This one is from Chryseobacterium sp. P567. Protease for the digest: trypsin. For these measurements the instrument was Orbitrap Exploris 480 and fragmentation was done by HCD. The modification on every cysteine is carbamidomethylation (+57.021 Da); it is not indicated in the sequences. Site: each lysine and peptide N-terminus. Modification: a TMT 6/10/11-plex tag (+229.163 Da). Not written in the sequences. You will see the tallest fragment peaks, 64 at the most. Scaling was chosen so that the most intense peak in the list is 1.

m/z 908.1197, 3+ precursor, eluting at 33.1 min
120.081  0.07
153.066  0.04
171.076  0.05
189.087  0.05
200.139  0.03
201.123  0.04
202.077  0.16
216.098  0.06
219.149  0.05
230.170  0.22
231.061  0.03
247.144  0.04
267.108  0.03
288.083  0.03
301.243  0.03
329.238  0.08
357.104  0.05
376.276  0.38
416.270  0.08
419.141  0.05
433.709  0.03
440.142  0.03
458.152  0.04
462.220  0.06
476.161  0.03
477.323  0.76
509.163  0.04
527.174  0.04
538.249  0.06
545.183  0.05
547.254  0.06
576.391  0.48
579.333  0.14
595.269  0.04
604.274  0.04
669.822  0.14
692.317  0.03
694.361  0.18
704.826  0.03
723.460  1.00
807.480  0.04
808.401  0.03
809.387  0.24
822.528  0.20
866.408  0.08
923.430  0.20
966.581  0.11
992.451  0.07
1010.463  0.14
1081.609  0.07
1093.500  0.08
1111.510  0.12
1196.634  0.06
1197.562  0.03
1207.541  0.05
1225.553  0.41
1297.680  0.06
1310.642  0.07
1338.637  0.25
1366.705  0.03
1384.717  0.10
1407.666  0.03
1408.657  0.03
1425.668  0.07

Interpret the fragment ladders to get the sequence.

The precursor's neutral mass is 2721.337 Da, given m/z 908.1197 and charge 3+.

y ladder (C-terminus first), start = water + proton (19.018):
y1 376.276: +357.258 = K(+229.16)
y2 477.323: +101.047 = T
y3 576.391: +99.068 = V
y4 723.460: +147.069 = F
y5 822.528: +99.068 = V
y7 966.581: +144.053 = perhaps G + S (order unknown)
y8 1081.609: +115.028 = D
y9 1196.634: +115.025 = D
y10 1297.680: +101.046 = T
y11 1384.717: +87.037 = S
Last y -> MH+ (whole peptide): 1337.63 = a gap (residues unknown)

Here is the b series, read from the N-terminus and starting from a proton (1.007):
b1 329.238: +328.231 = V with the terminal +229.16
b2 416.270: +87.032 = S
b3 579.333: +163.063 = Y
b4 694.361: +115.028 = tentatively D
b5 809.387: +115.026 = D
b6 866.408: +57.021 = G
b7 923.430: +57.022 = G
b8 1010.463: +87.033 = S
b9 1111.510: +101.047 = T
b10 1225.553: +114.043 = N
b11 1338.637: +113.084 = L/I
b12 1425.668: +87.031 = S

So far the sequence reads VSY[gap 115.028]DGGSTNLSTDD[gap 144.053]VFVTK, with masses in place of the unread parts. Any L could be I.

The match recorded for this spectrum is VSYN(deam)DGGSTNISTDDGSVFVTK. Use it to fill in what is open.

115.028 = N(deam) (calculated 115.027)
144.053 = GS (calculated 144.053)
Calculated mass 2721.339 Da; observed 2721.337 Da.

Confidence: 99%
Labelled peaks:
| m/z | ion |
|---|---|
| 120.081 | immonium F |
| 171.076 | internal ST-18 |
| 189.087 | internal ST |
| 201.123 | internal IS |
| 216.098 | internal TN |
| 219.149 | internal VF-28 |
| 230.170 | whole tag |
| 231.061 | internal N(deam)D |
| 247.144 | internal VF |
| 288.083 | internal N(deam)DG |
| 301.243 | a1 |
| 329.238 | b1 |
| 376.276 | y1 |
| 416.270 | b2 |
| 419.141 | internal STDD |
| 477.323 | y2 |
| 576.391 | y3 |
| 579.333 | b3 |
| 694.361 | b4 |
| 723.460 | y4 |
| 809.387 | b5 |
| 822.528 | y5 |
| 866.408 | b6 |
| 923.430 | b7 |
| 966.581 | y7 |
| 992.451 | b8-18 |
| 1010.463 | b8 |
| 1081.609 | y8 |
| 1093.500 | b9-18 |
| 1111.510 | b9 |
| 1196.634 | y9 |
| 1197.562 | y21^2 |
| 1207.541 | b10-18 |
| 1225.553 | b10 |
| 1297.680 | y10 |
| 1310.642 | a11 |
| 1338.637 | b11 |
| 1366.705 | y11-18 |
| 1384.717 | y11 |
| 1407.666 | b12-18 |
| 1425.668 | b12 |